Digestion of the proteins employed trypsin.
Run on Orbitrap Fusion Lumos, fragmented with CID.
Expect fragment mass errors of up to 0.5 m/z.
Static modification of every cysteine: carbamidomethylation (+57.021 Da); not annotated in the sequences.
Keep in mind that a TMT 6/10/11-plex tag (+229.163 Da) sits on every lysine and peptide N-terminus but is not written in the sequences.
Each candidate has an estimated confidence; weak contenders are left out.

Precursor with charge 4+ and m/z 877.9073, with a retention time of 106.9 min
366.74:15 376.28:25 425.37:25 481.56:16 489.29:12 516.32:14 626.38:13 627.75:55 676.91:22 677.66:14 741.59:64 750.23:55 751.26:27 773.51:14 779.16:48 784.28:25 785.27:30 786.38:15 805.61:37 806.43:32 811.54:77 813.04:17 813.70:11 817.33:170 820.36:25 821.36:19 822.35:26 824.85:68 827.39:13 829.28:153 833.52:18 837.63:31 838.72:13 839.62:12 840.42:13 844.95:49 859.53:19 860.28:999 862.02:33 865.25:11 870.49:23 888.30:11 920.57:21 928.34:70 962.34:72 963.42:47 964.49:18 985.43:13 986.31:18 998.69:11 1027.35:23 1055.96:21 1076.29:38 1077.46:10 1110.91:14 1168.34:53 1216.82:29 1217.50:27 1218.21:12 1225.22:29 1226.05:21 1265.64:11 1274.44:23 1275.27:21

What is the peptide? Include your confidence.
1. SQASM(+15.99)VINS(+79.97)DT(+79.97)DDEEEVSAALTLAHLK (prob. 90%)

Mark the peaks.
376.28 y_1 | 676.91 y_11^2 | 750.23 b_5 | 751.26 b_5+i | 817.33 y_20-98^3 | 870.49 y_14^2 | 962.34 b_7 | 963.42 b_7+i | 1216.82 y_19^2

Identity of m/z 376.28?
You are looking at y_1 at m/z 376.28, which corresponds to the last residue (K), charge 1+.

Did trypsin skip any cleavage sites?
Missed sites: 0.

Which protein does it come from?
Mediator of DNA damage checkpoint protein 1 (MDC1, Q14676), residues 394 to 420.

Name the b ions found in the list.
b5 and b7.